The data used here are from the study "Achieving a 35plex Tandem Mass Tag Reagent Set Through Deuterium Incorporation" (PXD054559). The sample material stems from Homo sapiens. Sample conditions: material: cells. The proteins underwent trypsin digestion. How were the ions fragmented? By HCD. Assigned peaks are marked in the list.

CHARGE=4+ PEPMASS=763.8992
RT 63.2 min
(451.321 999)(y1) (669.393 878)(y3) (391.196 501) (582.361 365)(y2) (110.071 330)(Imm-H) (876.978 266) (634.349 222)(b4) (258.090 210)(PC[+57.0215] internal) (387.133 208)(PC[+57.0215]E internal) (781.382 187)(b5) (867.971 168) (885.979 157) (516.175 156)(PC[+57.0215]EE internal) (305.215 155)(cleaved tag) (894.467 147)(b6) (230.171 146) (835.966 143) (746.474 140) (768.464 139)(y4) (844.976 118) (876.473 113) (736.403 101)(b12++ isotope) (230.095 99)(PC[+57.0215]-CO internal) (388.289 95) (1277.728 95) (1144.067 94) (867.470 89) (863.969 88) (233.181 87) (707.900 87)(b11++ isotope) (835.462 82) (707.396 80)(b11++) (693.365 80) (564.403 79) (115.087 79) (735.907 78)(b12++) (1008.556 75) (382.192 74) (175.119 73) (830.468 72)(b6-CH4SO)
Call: [+304.2071]-AGSNM[+15.9949]LLIGVHGPTTPC[+57.0215]EEVSMK[+304.2071] - good
Modified residues: a TMTpro tag on the N-terminus, oxidation on M5, carbamidomethylation on C17 and a TMTpro tag on K23
Theoretical neutral mass: 3051.5688 Da
Precursor mass error: -0.4 ppm
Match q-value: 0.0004
Protein match: Filamin-B (FLNB, O75369)
Species: Homo sapiens